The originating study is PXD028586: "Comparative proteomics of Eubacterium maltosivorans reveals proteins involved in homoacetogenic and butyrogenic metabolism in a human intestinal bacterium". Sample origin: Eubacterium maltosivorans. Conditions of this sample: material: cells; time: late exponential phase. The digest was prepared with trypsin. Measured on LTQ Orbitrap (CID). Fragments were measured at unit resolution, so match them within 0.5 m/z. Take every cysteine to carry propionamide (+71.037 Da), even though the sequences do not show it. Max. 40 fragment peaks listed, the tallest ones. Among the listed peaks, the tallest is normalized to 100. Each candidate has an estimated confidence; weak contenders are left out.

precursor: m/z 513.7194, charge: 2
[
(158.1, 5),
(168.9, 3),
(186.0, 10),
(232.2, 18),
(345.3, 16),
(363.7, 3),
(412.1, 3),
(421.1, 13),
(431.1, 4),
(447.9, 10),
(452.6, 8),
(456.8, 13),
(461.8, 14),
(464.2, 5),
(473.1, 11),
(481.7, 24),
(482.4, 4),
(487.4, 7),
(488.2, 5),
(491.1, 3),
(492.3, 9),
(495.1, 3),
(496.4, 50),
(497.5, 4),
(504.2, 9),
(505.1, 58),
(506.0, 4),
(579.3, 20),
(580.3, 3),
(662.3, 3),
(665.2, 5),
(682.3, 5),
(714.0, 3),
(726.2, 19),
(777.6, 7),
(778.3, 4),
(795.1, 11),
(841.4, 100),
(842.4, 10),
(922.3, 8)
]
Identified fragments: 232.2: y2; 345.3: y3; 492.3: y4; 579.3: y5; 726.2: y6; 363.7: y6++; 841.4: y7; 421.1: y7++; 456.8: y8++; 186.0: b2; 682.3: b6; 795.1: b7; 168.9: b2-NH3; 431.1: b4-NH3; 665.2: b6-NH3; 778.3: b7-NH3; 447.9: y8-H2O++ or b4; 505.1: p-H2O++; 580.3: y5 isotope; 842.4: y7 isotope
Peptide call: NADM(+15.99)SM(+15.99)LGR, 99%
Calculated monoisotopic mass: 1025.4270 Da; Mass error: -2.7 ppm; Intensity explained: 65%; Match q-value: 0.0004; Source protein: Chaperonin GroEL (groL, A0A4P9CBZ7); Location: 309-317; Precursor neutral mass: 1025.424 Da